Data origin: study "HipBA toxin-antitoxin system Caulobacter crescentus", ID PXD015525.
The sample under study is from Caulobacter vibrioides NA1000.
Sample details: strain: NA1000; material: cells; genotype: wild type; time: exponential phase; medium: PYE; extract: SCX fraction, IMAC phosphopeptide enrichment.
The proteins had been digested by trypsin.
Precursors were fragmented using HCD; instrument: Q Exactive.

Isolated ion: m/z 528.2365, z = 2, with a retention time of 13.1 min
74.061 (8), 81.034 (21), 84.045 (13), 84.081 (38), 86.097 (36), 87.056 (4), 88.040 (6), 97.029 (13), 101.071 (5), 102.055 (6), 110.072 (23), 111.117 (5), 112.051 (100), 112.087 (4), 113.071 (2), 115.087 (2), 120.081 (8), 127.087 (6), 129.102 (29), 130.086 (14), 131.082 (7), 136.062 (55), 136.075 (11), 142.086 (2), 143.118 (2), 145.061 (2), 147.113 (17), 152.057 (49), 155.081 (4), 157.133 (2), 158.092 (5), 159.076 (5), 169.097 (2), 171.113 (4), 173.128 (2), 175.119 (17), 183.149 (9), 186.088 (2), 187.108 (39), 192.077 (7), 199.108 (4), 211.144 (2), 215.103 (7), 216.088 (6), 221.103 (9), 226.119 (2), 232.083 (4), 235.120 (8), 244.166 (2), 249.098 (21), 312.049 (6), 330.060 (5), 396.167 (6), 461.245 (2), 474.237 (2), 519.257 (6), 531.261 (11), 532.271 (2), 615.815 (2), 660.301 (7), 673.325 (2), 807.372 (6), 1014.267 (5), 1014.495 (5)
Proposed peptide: (pyro)-QHFEGGGGAGR [very high, 99%]
Modified residues: cyclisation to pyroglutamate on the N-terminus | Elemental formula: C44H62N16O15 | Theoretical neutral mass: 1054.4581 Da | Backbone bonds with an ion: 5 of 10 | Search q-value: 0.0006 | Protein: ATP phosphoribosyltransferase regulatory subunit (CCNA_03627, A0A0H3CDV1)
Assignments: y1 = 175.119 | y6 = 474.237 | y7 = 531.261 | y8 = 660.301 | y9 = 807.372 | b2 = 249.098 | b3 = 396.167 | y1-NH3 = 158.092 | a1 = 84.045 | a2 = 221.103 | immonium Q = 101.071 | immonium E = 102.055 | immonium H = 110.072 | immonium R-NH3 = 112.087 | immonium F = 120.081